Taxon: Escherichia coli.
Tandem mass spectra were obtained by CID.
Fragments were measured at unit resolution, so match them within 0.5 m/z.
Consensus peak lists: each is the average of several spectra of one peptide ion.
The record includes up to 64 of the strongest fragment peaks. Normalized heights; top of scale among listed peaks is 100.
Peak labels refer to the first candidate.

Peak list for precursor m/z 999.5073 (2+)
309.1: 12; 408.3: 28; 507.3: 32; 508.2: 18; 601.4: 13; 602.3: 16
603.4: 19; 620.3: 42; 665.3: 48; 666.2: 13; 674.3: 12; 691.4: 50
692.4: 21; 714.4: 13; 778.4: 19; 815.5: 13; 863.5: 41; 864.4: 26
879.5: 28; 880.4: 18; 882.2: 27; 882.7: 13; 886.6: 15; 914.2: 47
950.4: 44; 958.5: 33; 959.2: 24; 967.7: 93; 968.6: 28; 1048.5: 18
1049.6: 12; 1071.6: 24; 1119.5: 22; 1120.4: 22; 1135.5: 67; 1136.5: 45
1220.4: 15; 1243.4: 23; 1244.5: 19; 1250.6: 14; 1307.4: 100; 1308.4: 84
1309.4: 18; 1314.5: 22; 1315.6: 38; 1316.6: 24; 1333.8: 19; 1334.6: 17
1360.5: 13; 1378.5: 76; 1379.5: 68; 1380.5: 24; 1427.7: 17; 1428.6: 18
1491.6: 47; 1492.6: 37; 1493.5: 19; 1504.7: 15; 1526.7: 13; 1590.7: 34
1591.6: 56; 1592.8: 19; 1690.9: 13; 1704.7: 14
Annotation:
ion	m/z
y6	665.3
y7	778.4
y8	879.5
y9	950.4
y11	1135.5
y12	1250.6
y13	1307.4
y14	1378.5
y15	1491.6
y16	1590.7
y18(2+)	914.2
b3	309.1
b4	408.3
b5	507.3
b6	620.3
b7	691.4
b9	863.5
b11	1048.5
b12	1119.5
b13	1220.4
b14	1333.8
b16	1504.7
b18	1704.7
b6-18	602.3
b6-17	603.4
b7-17	674.3
b14-18	1315.6
y6 M+1	666.2
b7 M+1	692.4
b9 M+1	864.4
y8 M+1	880.4
b11 M+1	1049.6
y11 M+1	1136.5
y13 M+1	1308.4
y14 M+1	1379.5
y15 M+1	1492.6
Putative IDs:
1) NGHVVIAGDGQATLGNTVM(ox)K - 99%
Modifications: oxidation on M19
Bonds covered: 14 of 19
Order not fixed by the main ion series: N1-G2, G10-Q11, G15-N16, T17-V18, M19-K20